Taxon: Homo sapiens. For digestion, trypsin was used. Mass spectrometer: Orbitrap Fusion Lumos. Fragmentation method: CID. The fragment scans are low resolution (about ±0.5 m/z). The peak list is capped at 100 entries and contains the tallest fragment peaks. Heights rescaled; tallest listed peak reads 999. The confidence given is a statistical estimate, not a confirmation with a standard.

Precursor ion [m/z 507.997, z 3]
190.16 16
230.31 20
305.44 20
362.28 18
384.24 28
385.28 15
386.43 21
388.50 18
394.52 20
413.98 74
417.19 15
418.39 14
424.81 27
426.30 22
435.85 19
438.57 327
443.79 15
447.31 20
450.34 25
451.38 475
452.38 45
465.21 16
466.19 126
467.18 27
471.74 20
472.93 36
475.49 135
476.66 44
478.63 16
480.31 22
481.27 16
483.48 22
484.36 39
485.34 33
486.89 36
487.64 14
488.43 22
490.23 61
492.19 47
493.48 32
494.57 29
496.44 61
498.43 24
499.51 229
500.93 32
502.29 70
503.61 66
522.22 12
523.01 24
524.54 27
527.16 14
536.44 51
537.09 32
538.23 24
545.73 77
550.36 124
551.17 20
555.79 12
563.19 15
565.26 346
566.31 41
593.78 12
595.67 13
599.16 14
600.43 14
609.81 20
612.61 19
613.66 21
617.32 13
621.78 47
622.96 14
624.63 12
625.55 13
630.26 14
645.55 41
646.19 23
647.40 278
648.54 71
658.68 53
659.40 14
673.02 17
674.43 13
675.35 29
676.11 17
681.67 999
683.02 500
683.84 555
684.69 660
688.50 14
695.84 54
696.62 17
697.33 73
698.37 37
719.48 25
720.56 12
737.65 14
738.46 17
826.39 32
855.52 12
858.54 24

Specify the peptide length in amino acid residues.
Peptide length = 8 residues.

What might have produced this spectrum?
(+304.21)-GIPFRPVK(+304.21) [strong, 95%]

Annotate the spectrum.
451.38: y1, 550.36: y2, 647.40: y3, 475.49: b2, 719.48: b4, 438.57: b5^2+, 452.38: y1 M+1, 476.66: b2 M+1, 551.17: y2 M+1, 648.54: y3 M+1, 720.56: b4 M+1

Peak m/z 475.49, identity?
m/z 475.49 represents b2, namely the first 2 residues (GI), charge 1+.

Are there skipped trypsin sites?
It has none.

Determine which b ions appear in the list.
b2, b4 and b5.